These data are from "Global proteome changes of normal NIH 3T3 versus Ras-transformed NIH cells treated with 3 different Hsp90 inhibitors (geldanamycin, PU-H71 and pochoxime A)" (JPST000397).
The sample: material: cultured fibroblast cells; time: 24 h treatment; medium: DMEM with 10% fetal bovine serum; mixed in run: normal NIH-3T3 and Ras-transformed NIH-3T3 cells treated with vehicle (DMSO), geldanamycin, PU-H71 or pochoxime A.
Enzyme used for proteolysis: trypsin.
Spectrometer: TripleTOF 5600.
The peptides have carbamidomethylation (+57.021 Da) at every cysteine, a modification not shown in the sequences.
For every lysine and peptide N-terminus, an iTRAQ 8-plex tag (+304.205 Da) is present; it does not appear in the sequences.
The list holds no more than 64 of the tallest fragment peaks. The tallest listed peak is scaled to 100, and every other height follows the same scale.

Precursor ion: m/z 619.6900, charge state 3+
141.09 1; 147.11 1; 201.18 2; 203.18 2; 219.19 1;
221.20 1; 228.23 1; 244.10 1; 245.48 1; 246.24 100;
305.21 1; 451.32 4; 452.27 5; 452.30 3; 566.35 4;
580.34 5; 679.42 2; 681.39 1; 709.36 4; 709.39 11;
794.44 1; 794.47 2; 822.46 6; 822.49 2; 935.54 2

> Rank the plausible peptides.
1) FQELLQDLDK (confidence 0.99)

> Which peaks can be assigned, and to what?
{"y1+": 451.32, "b1+": 452.27, "y2+": 566.35, "b2+": 580.34, "y3+": 679.42, "a3+": 681.39, "b3+": 709.39, "y4+": 794.44, "a4+": 794.47, "b4+": 822.46, "b5+": 935.54}

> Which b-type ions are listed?
b1, b2, b3, b4 and b5.

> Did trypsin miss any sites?
No site was missed.

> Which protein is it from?
Large ribosomal subunit protein mL64 (Gadd45gip1, Q9CR59), residues 175 to 184.